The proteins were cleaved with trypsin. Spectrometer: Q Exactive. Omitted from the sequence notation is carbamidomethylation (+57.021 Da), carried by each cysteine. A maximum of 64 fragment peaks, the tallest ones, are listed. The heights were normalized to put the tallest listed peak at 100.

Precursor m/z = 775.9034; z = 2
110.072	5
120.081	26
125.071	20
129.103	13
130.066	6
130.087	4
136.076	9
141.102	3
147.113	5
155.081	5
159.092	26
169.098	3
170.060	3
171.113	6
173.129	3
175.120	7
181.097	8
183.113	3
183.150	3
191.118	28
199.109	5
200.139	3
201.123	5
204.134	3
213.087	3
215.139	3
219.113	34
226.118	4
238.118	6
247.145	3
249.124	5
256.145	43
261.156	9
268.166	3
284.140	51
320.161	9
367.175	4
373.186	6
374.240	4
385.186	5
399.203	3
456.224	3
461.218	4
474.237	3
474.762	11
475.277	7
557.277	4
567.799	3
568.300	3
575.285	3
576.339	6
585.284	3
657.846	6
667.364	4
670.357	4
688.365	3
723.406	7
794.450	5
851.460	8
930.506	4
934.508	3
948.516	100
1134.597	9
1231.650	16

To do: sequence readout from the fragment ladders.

With m/z 775.9034 and charge 2+, the precursor has a neutral mass of 1549.792 Da.

y series from the C-terminal end, starting value H2O + H+ (19.018):
y1 147.113: +128.095 = K
y2 204.134: +57.021 = G
y3 261.156: +57.022 = G
y4 374.240: +113.084 = L/I
y6 576.339: +202.099 = a mass that would fit T + T
y7 723.406: +147.067 = F
y(n) 851.460: +128.054 = maybe Q, or A + G; order not shown
y(n) 948.516: +97.056 = P
y(n) 1134.597: +186.081 = W
y(n) 1231.650: +97.053 = P
From the last y ion to the whole peptide (MH+): 319.15 = maybe R + Y; order not shown

b series from the N-terminal end, starting value H+ (1.007):
b2 219.113: +218.106 = maybe A + F; order not shown
b3 320.161: +101.048 = T

Partial sequence: <gap 218.106>TPWP<gap 128.054>F<gap 202.099>LGGK. Leu and Ile weigh the same, so both are written L.

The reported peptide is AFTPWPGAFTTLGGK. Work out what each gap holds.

218.106 Da is AF, whose residues add up to 218.106.
128.054 Da is GA, whose residues add up to 128.059.
202.099 Da is TT, whose residues add up to 202.095.
The peptide's calculated mass is 1549.793 Da.

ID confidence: 99%
Peak identities: 948.516: y10+, 284.140: int(PW), 256.145: int(PW-CO), 219.113: b2+, 191.118: a2+, 159.092: immonium W, 120.081: immonium F, 1231.650: y12+, 129.103: y1-H2O+, 474.762: y10++, 261.156: y3+, 320.161: b3+, 1134.597: y11+, 181.097: int(TP-H2O), 851.460: y9+, 723.406: y7+, 576.339: y6+, 373.186: int(PGAF), 171.113: int(LG), 657.846: y13-H2O++, 385.186: int(TPW), 155.081: int(PG), 249.124: int(FT), 147.113: y1+, 199.109: int(TP), 226.118: int(PGA), 130.087: y1-NH3+, 930.506: y10-H2O+, 367.175: int(TPW-H2O), 374.240: y4+, 568.300: y11++ iso1, 399.203: b4-H2O+, 575.285: int(PGAFTT), 215.139: int(TL), 585.284: b5-H2O+, 474.237: int(PGAFT), 567.799: y11++, 204.134: y2+